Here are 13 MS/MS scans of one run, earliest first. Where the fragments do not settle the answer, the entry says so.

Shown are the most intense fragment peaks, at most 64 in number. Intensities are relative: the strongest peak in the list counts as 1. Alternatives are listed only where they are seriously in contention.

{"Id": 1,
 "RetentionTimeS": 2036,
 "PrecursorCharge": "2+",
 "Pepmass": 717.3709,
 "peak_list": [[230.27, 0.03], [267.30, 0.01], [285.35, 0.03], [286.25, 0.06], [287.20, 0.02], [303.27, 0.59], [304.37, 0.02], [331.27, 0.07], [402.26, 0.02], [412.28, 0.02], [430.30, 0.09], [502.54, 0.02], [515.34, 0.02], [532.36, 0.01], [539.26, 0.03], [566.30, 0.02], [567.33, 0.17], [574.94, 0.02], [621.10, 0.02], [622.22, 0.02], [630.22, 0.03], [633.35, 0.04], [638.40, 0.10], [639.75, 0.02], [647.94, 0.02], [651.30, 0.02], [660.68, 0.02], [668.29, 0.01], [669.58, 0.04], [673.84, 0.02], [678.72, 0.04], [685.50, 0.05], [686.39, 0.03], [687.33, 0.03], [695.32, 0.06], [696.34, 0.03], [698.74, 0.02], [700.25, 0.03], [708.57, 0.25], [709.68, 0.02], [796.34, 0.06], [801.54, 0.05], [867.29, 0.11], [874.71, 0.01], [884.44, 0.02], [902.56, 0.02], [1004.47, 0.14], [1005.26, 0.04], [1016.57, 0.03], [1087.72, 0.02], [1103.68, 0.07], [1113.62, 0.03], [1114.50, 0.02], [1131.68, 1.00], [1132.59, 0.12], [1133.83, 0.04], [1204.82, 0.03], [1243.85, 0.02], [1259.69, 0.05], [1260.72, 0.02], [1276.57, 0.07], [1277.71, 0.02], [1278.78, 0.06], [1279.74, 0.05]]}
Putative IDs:
- [TMT6plex]-TVHAYTNDQR	confident, 99%
Calculated mass: 1432.7262 Da | Matched intensity: 72% | Bond coverage: 9 of 9 | Specificity: one end was not made by the enzyme | Stretches of unproven order: none
Peak annotations: y(5) 633.35 | y(6) 796.34 | y(7) 867.29 | y(8) 1004.47 | b(1) 331.27 | b(2) 430.30 | b(3) 567.33 | b(4) 638.40 | b(5) 801.54 | b(6) 902.56 | b(7) 1016.57 | b(8) 1131.68 | b(9) 1259.69 | y(2)-NH3 286.25 | y(4)-NH3 515.34 | b(2)-H2O 412.28 | b(8)-H2O 1113.62 | a(2) 402.26 | y(2) or a(1) 303.27 | precursor-H2O++ 708.57 | b(8) 13C 1132.59 | b(9) 13C 1260.72

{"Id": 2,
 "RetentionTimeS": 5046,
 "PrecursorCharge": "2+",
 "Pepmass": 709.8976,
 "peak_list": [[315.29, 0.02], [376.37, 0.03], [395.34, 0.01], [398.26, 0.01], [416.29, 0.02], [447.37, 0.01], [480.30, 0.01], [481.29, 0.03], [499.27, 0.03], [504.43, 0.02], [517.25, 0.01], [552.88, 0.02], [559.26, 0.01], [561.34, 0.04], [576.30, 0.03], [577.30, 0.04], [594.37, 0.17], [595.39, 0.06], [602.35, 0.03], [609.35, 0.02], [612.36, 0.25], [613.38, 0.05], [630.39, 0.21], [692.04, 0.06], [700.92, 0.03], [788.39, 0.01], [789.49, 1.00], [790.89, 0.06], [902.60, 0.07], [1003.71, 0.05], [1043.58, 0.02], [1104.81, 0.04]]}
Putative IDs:
- NSLTTLPMGGAK[TMT6plex]	confident, 99%
Calculated mass: 1417.7802 Da | Matched intensity: 76% | Bond coverage: 9 of 11 | Stretches of unproven order: N1-S2, P7-M8
Peak annotations: y(1) 376.37 | y(2) 447.37 | y(3) 504.43 | y(4) 561.34 | y(6) 789.49 | y(7) 902.60 | y(8) 1003.71 | y(9) 1104.81 | y(10)++ 609.35 | b(4) 416.29 | b(6) 630.39 | b(11) 1043.58 | b(4)-H2O 398.26 | b(5)-H2O 499.27 | b(6)-H2O 612.36 | a(6) 602.35 | precursor-H2O++ 700.92

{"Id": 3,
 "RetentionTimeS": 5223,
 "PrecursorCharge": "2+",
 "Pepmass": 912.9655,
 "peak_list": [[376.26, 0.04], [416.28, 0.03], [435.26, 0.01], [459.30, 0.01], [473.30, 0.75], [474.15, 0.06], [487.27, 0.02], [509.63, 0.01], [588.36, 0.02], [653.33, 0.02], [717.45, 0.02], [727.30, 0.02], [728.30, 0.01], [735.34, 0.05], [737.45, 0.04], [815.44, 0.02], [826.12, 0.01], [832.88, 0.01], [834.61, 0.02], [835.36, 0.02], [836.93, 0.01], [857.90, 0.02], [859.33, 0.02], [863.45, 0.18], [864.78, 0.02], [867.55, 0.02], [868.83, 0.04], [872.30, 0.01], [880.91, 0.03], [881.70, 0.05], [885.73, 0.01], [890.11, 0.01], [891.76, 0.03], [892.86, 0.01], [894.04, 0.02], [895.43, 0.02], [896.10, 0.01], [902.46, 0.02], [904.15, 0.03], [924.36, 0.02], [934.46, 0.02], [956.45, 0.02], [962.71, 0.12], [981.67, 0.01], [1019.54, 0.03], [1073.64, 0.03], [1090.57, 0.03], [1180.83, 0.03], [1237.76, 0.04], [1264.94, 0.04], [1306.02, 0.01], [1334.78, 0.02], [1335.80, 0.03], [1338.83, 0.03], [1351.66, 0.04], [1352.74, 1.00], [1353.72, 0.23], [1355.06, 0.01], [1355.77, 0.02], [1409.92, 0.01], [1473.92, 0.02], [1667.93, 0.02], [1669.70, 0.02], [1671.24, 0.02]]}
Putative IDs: unidentified

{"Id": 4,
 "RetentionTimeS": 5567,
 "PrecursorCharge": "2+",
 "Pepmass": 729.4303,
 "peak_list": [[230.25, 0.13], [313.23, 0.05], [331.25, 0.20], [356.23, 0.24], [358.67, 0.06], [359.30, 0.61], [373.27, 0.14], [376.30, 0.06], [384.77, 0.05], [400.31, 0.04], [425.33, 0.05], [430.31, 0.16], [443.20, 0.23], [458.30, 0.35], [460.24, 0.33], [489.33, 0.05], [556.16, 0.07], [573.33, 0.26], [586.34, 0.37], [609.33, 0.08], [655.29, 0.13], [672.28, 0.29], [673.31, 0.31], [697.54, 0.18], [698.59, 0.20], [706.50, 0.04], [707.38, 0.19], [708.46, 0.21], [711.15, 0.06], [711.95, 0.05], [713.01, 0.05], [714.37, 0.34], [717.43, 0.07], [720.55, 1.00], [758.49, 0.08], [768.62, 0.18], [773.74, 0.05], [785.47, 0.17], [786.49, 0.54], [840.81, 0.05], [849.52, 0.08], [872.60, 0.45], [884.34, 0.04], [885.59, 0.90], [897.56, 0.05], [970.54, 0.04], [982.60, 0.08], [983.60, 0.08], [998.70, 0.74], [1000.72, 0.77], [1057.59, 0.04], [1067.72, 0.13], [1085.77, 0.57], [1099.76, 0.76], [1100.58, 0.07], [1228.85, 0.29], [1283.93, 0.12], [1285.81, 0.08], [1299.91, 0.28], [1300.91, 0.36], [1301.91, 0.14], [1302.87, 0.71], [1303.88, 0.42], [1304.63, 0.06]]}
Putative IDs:
- [TMT6plex]-EVQSLVLSPTR	confident, 99%
Calculated mass: 1456.8452 Da | Matched intensity: 69% | Bond coverage: 9 of 10 | Specificity: one end was not made by the enzyme | Stretches of unproven order: P9-T10
Peak annotations: y(3) 373.27 | y(4) 460.24 | y(5) 573.33 | y(6) 672.28 | y(7) 785.47 | y(8) 872.60 | y(9) 1000.72 | y(10) 1099.76 | b(1) 359.30 | b(2) 458.30 | b(3) 586.34 | b(4) 673.31 | b(5) 786.49 | b(6) 885.59 | b(7) 998.70 | b(8) 1085.77 | b(10) 1283.93 | y(3)-NH3 356.23 | y(4)-NH3 443.20 | y(9)-H2O 982.60 | y(9)-NH3 983.60 | b(8)-H2O 1067.72 | a(1) 331.25 | a(2) 430.31 | a(5) 758.49 | a(8) 1057.59 | b(4)-H2O or y(6)-NH3 655.29 | b(5)-H2O or y(7)-NH3 768.62 | precursor-H2O++ 720.55 | y(10) 13C 1100.58

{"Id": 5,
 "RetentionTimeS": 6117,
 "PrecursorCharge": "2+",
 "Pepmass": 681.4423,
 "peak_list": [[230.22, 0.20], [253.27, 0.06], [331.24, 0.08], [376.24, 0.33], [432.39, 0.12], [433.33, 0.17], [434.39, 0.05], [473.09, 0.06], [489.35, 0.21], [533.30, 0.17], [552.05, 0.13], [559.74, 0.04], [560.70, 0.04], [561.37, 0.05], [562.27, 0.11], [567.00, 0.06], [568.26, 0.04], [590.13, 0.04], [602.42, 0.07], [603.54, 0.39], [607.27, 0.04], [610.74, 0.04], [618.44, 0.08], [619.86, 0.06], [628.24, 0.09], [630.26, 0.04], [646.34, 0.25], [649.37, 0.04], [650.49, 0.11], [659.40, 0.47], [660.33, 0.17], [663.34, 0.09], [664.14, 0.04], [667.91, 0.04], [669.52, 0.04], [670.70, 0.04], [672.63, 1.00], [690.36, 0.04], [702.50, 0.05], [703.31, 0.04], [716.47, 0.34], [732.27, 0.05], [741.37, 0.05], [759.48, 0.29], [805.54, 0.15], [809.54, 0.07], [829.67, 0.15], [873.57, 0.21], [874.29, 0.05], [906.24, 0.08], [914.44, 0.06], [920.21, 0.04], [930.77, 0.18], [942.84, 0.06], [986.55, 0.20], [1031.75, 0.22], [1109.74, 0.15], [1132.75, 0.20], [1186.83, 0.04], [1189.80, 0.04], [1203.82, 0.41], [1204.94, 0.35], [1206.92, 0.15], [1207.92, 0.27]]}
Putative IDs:
- [TMT6plex]-TTTLLNLK[TMT6plex]	confident, 99%
Calculated mass: 1360.8695 Da | Matched intensity: 48% | Bond coverage: 7 of 7 | Specificity: one end was not made by the enzyme | Stretches of unproven order: none
Peak annotations: y(1) 376.24 | y(2) 489.35 | y(3) 603.54 | y(4) 716.47 | y(5) 829.67 | y(6) 930.77 | y(7) 1031.75 | b(1) 331.24 | b(2) 432.39 | b(3) 533.30 | b(4) 646.34 | b(5) 759.48 | b(6) 873.57 | b(7) 986.55 | b(4)-H2O 628.24 | b(5)-H2O 741.37 | a(4) 618.44 | precursor-H2O++ 672.63

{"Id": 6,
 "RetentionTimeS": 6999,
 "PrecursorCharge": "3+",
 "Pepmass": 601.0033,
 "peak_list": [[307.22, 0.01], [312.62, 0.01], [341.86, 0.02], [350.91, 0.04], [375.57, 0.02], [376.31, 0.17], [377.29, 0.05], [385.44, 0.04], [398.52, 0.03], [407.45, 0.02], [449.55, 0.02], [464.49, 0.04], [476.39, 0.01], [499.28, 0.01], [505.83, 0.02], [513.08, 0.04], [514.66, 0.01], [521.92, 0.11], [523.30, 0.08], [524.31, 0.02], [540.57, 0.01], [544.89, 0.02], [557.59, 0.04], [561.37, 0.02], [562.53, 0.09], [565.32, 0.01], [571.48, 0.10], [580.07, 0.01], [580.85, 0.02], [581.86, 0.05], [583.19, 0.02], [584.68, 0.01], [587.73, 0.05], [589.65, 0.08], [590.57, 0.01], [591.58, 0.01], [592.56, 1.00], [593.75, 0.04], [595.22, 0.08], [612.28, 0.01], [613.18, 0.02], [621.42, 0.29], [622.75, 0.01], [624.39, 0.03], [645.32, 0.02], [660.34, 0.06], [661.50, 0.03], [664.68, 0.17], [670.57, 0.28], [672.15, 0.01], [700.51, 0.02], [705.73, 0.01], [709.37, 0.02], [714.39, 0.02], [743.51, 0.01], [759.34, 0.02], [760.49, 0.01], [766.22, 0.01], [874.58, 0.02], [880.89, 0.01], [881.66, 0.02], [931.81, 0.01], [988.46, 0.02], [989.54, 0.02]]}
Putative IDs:
- [TMT6plex]-FVHSLNDVFQPLR	confident, 99%
Calculated mass: 1799.9885 Da | Matched intensity: 14% | Bond coverage: 6 of 12 | Specificity: one end was not made by the enzyme | Stretches of unproven order: F1-S4, F9-Q10, P11-R13
Peak annotations: y(3) 385.44 | y(5) 660.34 | y(7) 874.58 | y(8) 988.46 | b(4)++ 350.91 | b(6)++ 464.49 | b(7)++ 521.92 | b(8)++ 571.48 | b(8)-H2O++ 562.53

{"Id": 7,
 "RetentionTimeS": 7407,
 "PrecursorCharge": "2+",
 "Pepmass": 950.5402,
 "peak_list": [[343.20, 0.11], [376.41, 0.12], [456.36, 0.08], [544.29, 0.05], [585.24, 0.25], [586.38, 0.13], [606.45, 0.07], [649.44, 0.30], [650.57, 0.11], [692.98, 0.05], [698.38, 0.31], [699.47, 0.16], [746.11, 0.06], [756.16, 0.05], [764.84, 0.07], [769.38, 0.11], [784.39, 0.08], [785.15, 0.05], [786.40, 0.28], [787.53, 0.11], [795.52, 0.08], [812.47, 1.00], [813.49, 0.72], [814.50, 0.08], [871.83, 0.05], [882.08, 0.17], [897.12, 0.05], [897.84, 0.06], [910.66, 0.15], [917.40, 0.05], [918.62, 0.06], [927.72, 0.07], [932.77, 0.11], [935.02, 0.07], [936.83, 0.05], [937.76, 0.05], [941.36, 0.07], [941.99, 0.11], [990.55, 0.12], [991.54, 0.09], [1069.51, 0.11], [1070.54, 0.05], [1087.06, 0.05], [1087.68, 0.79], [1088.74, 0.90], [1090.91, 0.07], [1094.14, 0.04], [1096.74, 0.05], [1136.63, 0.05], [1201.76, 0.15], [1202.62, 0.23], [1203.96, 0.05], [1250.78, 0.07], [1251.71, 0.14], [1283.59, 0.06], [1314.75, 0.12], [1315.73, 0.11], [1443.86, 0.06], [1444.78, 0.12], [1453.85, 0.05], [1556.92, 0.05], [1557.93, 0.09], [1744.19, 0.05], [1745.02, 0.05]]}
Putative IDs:
- [TMT6plex]-LLELNPPEDMAAK[TMT6plex] at M+1	leaning, 65%
- [TMT6plex]-LLELN[Deamidated]PPEDMAAK[TMT6plex]	doubtful, 35%
Deamidation and a 13C precursor both add about 1 Da.
Peak annotations for the leading candidate: y(1) 376.41 | y(4) 649.44 | y(7) 990.55 | y(8) 1087.68 | y(8)++ 544.29 | y(9) 1201.76 | y(10) 1314.75 | y(11) 1443.86 | y(12) 1556.92 | b(1) 343.20 | b(2) 456.36 | b(3) 585.24 | b(4) 698.38 | b(5) 812.47 | b(9) 1250.78 | y(8)-H2O 1069.51 | b(5)-NH3 795.52 | a(5) 784.39 | precursor-NH3++ 941.99 | y(4) 13C 650.57 | b(4) 13C 699.47 | y(7) 13C 991.54 | y(10) 13C 1315.73

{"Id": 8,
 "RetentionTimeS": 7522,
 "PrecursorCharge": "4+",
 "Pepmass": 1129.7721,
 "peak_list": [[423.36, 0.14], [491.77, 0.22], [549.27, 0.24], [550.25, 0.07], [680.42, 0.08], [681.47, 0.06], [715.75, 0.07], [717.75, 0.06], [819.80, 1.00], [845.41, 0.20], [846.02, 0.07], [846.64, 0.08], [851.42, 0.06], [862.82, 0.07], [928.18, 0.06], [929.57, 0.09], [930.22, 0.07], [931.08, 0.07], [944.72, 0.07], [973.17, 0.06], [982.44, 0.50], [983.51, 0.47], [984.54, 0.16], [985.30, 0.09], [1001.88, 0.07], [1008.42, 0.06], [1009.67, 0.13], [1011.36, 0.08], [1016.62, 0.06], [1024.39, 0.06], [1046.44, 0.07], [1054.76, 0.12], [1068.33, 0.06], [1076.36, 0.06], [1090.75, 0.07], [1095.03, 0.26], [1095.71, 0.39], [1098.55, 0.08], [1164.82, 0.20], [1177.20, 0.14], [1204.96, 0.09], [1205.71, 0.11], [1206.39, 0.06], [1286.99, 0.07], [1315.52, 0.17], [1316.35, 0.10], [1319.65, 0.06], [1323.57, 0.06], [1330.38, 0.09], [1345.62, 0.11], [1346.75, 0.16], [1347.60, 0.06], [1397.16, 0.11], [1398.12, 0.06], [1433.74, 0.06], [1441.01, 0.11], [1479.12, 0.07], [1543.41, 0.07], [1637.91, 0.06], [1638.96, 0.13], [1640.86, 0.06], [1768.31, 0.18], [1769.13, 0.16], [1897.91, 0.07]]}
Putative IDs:
- [TMT6plex]-GAPPQGNMPPQQ[Deamidated]GAYYGYGYPAYGYPPQGSYYPQAPYGGR	doubtful, 35%
- [TMT6plex]-GAPPQGNMPPQ[Deamidated]QGAYYGYGYPAYGYPPQGSYYPQAPYGGR	doubtful, 35%
- [TMT6plex]-GAPPQGNMPPQQGAYYGYGYPAYGYPPQ[Deamidated]GSYYPQAPYGGR	doubtful, 5%
Too few site-determining ions to place the modification firmly.
Peak annotations for the leading candidate: y(5) 549.27 | y(8) 845.41 | y(8)++ 423.36 | y(9) 1008.42 | y(12) 1315.52 | y(15) 1637.91 | y(15)++ 819.80 | y(17)++ 929.57 | y(18)++ 1011.36 | y(19)++ 1046.44 | y(20)++ 1095.03 | y(22)++ 1204.96 | b(5) 680.42 | b(7) 851.42 | b(8) 982.44 | b(8)++ 491.77 | b(12) 1433.74 | b(18)++ 1054.76 | b(20)++ 1164.82 | b(23)++ 1330.38 | y(5) 13C 550.25 | y(12) 13C 1316.35

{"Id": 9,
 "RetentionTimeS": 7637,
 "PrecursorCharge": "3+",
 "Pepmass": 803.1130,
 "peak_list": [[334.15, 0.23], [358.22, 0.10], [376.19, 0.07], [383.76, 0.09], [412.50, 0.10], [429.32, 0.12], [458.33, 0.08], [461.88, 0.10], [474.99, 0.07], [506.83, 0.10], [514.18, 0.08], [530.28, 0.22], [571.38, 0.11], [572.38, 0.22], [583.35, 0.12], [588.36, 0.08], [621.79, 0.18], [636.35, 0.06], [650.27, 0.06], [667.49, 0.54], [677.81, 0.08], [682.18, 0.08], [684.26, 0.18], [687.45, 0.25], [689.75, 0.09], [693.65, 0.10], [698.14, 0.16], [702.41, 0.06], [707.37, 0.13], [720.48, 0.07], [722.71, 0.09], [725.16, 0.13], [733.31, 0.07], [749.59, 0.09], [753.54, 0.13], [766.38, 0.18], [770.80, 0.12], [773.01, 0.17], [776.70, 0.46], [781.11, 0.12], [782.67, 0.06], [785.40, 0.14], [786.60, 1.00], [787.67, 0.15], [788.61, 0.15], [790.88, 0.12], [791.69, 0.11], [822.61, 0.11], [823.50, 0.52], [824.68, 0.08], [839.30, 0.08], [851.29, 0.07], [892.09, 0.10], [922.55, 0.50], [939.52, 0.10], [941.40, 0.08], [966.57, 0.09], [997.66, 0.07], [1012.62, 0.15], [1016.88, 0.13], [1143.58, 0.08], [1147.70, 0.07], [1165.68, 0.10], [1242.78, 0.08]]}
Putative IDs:
- [TMT6plex]-NMIVVPEMVGSVVGVHN[Ammonia-loss]GK[TMT6plex]	leaning, 75%
Peak annotations: y(1) 376.19 | y(3) 530.28 | y(4) 667.49 | y(5) 766.38 | y(6) 823.50 | y(6)++ 412.50 | y(7) 922.55 | y(7)++ 461.88 | y(10) 1165.68 | y(10)++ 583.35 | b(3) 588.36 | b(4) 687.45 | b(5) 786.60 | b(7) 1012.62 | b(8) 1143.58 | b(9) 1242.78 | b(9)++ 621.79 | b(16)++ 939.52 | b(18)++ 1016.88 | y(10)-H2O 1147.70 | b(2)-NH3 458.33 | b(3)-NH3 571.38 | b(5) 13C 787.67 | y(6) 13C 824.68

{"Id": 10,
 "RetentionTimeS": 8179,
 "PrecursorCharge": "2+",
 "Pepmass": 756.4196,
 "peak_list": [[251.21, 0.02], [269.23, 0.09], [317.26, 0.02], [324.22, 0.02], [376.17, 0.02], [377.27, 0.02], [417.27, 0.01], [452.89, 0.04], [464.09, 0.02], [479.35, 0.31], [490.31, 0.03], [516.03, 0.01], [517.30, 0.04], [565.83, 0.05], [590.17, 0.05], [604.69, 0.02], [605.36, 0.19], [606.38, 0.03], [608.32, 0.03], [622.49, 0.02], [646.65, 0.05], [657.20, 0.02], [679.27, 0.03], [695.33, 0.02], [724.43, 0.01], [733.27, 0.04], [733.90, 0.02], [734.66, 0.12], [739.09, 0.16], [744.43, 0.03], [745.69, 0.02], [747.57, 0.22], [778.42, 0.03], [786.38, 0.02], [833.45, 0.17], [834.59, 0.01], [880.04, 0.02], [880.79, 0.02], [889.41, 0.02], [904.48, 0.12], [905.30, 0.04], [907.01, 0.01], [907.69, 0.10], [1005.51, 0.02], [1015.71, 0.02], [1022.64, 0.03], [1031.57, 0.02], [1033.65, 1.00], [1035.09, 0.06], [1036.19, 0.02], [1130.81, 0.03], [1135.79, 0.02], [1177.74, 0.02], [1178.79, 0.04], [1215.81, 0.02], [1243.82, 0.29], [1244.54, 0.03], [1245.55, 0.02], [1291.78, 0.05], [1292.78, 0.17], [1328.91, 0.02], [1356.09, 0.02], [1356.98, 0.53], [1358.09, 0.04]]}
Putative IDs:
- [TMT6plex]-FLDEVAEPILH	confident, 99%
Calculated mass: 1510.8234 Da | Matched intensity: 72% | Bond coverage: 9 of 10 | Specificity: one end was not made by the enzyme | Stretches of unproven order: F1-L2
Peak annotations: y(2) 269.23 | y(4) 479.35 | y(5) 608.32 | y(7) 778.42 | y(8) 907.69 | y(9) 1022.64 | b(2) 490.31 | b(3) 605.36 | b(4) 734.66 | b(5) 833.45 | b(6) 904.48 | b(7) 1033.65 | b(8) 1130.81 | b(9) 1243.82 | b(10) 1356.98 | y(2)-H2O 251.21 | y(8)-H2O 889.41 | precursor-H2O++ 747.57 | b(3) 13C 606.38 | b(5) 13C 834.59 | b(6) 13C 905.30 | b(10) 13C 1358.09

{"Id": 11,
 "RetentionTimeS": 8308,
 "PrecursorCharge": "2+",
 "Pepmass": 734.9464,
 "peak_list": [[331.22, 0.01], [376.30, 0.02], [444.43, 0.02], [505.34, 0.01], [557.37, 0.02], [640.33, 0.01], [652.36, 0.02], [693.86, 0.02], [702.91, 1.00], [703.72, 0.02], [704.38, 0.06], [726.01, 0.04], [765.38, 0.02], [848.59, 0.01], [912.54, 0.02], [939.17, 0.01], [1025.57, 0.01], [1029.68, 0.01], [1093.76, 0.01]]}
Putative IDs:
- [TMT6plex]-TLLM[Oxidation]LFEK[TMT6plex]	fairly confident, 90%
Calculated mass: 1467.8777 Da | Matched intensity: 14% | Bond coverage: 6 of 7 | Stretches of unproven order: none
Peak annotations: y(1) 376.30 | y(2) 505.34 | y(3) 652.36 | b(1) 331.22 | b(3) 557.37 | b(4) 704.38 | precursor-H2O++ 726.01

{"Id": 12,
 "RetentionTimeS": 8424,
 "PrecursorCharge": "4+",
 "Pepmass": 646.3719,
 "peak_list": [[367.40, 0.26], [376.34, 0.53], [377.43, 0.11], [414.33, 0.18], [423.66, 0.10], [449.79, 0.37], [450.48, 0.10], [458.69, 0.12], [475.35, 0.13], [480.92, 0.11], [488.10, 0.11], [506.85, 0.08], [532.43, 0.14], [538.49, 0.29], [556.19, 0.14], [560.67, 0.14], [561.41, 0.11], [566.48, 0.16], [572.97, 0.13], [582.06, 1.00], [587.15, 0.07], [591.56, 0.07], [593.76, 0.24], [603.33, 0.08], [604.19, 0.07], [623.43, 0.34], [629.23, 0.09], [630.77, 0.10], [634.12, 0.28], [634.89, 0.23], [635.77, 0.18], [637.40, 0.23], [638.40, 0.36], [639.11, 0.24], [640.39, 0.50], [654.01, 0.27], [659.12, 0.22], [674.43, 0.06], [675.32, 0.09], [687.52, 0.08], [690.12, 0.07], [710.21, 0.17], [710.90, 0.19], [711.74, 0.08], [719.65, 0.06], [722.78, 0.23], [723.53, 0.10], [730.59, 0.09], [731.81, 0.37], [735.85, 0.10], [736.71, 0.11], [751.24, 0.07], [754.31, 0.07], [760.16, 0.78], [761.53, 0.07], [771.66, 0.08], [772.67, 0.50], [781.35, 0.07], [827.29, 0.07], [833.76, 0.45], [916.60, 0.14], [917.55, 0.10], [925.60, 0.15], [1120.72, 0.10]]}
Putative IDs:
- [TMT6plex]-TGAGLESAFGWLSDNLK[TMT6plex]K[TMT6plex] at M+1	confident, 99%
Calculated mass: 2580.4520 Da | Matched intensity: 39% | Bond coverage: 10 of 17 | Stretches of unproven order: T1-L5, E6-A8, N15-L16
Peak annotations: y(1) 376.34 | y(2)++ 367.40 | y(4)++ 480.92 | y(5)++ 538.49 | y(6)++ 582.06 | y(7)++ 638.40 | y(9)++ 760.16 | y(10)++ 833.76 | y(10)+++ 556.19 | b(5) 629.23 | b(9)++ 532.43 | b(10) 1120.72 | b(10)++ 560.67 | b(11)++ 654.01 | y(1) 13C 377.43

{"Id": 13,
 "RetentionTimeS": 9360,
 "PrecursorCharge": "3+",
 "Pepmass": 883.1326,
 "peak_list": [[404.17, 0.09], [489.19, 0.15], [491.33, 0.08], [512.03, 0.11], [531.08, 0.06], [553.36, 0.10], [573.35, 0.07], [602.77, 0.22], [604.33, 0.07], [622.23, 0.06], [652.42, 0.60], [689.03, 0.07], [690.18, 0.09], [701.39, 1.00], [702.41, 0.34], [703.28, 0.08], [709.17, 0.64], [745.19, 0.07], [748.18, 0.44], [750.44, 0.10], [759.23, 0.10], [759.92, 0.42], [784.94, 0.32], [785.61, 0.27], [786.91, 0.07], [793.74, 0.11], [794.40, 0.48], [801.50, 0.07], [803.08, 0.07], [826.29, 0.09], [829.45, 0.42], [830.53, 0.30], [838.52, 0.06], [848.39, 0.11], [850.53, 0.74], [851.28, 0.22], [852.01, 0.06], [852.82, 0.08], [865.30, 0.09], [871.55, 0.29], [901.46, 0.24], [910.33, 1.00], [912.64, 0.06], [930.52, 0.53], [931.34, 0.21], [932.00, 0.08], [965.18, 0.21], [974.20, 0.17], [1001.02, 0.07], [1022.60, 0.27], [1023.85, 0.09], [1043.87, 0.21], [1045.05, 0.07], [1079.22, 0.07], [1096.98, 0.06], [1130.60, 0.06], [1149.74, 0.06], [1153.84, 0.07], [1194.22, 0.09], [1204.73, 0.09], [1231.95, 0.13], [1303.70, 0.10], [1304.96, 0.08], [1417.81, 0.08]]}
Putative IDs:
- [TMT6plex]-MVDDSAEQVVLTSLTQPLSAASR	confident, 99%
Calculated mass: 2646.3737 Da | Matched intensity: 59% | Bond coverage: 13 of 22 | Specificity: one end was not made by the enzyme | Stretches of unproven order: M1-A6, E7-Q8, A20-R23
Peak annotations: y(4) 404.17 | y(5) 491.33 | y(6) 604.33 | y(7) 701.39 | y(8) 829.45 | y(9) 930.52 | y(11) 1130.60 | b(6) 848.39 | b(8)++ 553.36 | b(9) 1204.73 | b(9)++ 602.77 | b(10) 1303.70 | b(10)++ 652.42 | b(11)++ 709.17 | b(13)++ 803.08 | b(15)++ 910.33 | b(16)++ 974.20 | b(17)++ 1022.60 | b(18)++ 1079.22 | y(9)-H2O 912.64 | b(12)-H2O++ 750.44 | b(14)-H2O++ 850.53 | b(16)-H2O++ 965.18 | b(12)++ or b(5)-H2O 759.23 | b(15)-H2O++ or b(15)-NH3++ 901.46 | y(7) 13C 702.41 | y(9) 13C 931.34

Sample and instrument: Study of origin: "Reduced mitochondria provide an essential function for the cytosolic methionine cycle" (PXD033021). The specimen is from Paratrimastix pyriformis. Conditions of this sample: material: cells; tmt channels: differential centrifugation subcellular fractions (LOPIT). The proteins had been digested by trypsin. Run on Orbitrap Fusion, fragmented with CID. Expect fragment mass errors of up to 0.5 m/z.